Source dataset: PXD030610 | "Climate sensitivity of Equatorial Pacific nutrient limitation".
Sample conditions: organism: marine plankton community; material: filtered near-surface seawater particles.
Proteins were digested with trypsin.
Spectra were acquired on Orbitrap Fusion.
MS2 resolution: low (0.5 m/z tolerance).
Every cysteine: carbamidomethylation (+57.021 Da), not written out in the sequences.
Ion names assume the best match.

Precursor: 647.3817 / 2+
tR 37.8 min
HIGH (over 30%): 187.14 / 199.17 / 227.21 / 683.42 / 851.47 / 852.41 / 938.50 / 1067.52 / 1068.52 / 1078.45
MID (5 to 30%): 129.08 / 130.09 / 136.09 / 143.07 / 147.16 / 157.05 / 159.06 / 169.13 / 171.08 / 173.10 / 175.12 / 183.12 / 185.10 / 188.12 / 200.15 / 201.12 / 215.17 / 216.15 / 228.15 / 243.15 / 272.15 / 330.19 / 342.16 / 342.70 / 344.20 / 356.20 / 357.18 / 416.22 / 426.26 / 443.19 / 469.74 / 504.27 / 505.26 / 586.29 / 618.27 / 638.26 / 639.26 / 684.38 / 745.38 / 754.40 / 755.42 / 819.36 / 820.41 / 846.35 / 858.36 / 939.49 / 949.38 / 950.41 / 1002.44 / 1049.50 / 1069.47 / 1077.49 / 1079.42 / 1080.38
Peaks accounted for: 175.12 (y1), 416.22 (y3), 586.29 (y5), 683.42 (y6), 342.16 (y6++), 754.40 (y7), 851.47 (y8), 426.26 (y8++), 938.50 (y9), 469.74 (y9++), 1067.52 (y10), 227.21 (b2), 356.20 (b3), 443.19 (b4), 157.05 (y1-H2O), 199.17 (a2), 638.26 (precursor-H2O++), 684.38 (y6 isotope), 755.42 (y7 isotope), 852.41 (y8 isotope), 939.49 (y9 isotope), 1068.52 (y10 isotope)
Putative peptide: LIESPAPGIIQR
Match confidence: firm
Also possible: none
Molecular formula: C58H100N16O17
Theoretical neutral mass: 1292.7452 Da
Precursor error: +2.8 ppm
Explained intensity: 58%
Bonds covered: 8 of 11
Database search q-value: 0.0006
Measured neutral mass: 1292.749 Da
Order not fixed by the main ion series: G8-I9, I10-Q11